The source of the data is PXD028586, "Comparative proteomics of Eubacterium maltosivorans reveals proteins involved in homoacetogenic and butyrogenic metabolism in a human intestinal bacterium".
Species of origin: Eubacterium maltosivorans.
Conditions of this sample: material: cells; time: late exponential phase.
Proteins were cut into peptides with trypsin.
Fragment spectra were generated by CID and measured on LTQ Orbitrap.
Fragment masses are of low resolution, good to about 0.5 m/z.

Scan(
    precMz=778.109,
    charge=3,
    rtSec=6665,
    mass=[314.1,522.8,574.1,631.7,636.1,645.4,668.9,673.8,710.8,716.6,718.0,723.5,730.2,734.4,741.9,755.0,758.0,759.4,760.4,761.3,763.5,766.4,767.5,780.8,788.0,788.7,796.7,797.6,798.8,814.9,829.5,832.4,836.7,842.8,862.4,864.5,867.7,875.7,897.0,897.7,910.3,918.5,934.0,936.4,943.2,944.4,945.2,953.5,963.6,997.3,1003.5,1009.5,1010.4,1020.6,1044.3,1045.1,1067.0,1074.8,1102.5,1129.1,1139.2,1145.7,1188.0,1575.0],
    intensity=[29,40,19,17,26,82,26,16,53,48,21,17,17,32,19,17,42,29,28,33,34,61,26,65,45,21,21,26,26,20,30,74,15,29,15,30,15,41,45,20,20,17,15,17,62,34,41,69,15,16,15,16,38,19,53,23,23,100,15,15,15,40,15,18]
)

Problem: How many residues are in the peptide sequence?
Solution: Peptide length = 21 residues.

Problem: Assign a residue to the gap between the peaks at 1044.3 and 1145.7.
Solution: It works out to 101.4, which fits threonine (T) (residue mass 101.0).

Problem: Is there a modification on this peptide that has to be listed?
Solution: Modifications to report: none.

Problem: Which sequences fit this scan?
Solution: ALELLEKYNLTTNAIVEAAKK
Match confidence: high

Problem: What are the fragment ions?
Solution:
ion	m/z
y6	645.4
y8	829.5
y10	1044.3
y10^2	522.8
y11	1145.7
y15^2	832.4
y16^2	897.0
y17^2	953.5
y18^2	1010.4
y18^3	673.8
y19^2	1074.8
b3	314.1
b7	797.6
b14^2	788.0
y14-18^2	759.4
b19-18^2	1020.6
y17^3 or b11-18^2	636.1

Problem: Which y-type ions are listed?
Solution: y6, y8, y10, y11, y15, y16, y17, y18 and y19.

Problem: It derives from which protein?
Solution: Transketolase (CPZ25_010840, A0A4P9CAR2), residues 286 to 306.